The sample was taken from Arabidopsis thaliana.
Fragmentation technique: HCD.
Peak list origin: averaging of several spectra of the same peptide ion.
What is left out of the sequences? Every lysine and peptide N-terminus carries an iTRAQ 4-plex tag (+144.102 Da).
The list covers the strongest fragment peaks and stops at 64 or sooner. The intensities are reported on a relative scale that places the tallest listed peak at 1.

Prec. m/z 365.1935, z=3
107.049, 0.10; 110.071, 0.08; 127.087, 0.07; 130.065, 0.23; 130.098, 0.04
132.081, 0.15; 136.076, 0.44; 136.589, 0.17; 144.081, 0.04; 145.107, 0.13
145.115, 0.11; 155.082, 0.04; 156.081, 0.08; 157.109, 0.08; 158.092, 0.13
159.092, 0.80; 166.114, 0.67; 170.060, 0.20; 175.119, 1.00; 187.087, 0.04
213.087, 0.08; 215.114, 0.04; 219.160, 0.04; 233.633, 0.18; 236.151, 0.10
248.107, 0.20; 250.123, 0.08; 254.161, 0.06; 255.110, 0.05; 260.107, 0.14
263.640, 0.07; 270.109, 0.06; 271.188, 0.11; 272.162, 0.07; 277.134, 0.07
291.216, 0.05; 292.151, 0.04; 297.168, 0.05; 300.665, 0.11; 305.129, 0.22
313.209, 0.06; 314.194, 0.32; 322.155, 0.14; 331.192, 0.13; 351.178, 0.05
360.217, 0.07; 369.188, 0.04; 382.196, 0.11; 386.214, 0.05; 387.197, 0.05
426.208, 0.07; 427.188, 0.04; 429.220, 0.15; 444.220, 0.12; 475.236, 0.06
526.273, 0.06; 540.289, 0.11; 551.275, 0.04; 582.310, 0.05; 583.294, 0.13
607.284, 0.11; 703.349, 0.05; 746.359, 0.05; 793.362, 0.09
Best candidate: WYGPDRR (99%)
Elemental formula: C47[13C]3H72N15[15N]O12
Theoretical neutral mass: 1092.5587 Da
Matched intensity: 58%
Cleavages seen: 5 of 6
Protein: Chlorophyll a-b binding protein CP26, chloroplastic (LHCB5, Q9XF89)
Location: 62-68
Order not fixed by the main ion series: P4-D5
Peak labels: int GP-CO = 127.087 | immonium Y = 136.076 | tag ion = 145.107 | int GP = 155.082 | y1-H2O = 157.109 | y1-NH3 = 158.092 | immonium W = 159.092 | y2^2 = 166.114 | y1 = 175.119 | int PD = 213.087 | y3-NH3^2 = 215.114 | y4-NH3^2 = 263.640 | int GPD = 270.109 | y5-NH3^2 = 292.151 | y5^2 = 300.665 | y2-H2O = 313.209 | y2-NH3 = 314.194 | b1 = 331.192 | int PDR = 369.188 | y6^2 = 382.196 | int GPDR = 426.208 | y3-NH3 = 429.220 | y4-NH3 = 526.273 | b3 = 551.275 | y5-H2O = 582.310 | y5-NH3 = 583.294 | y6-NH3 = 746.359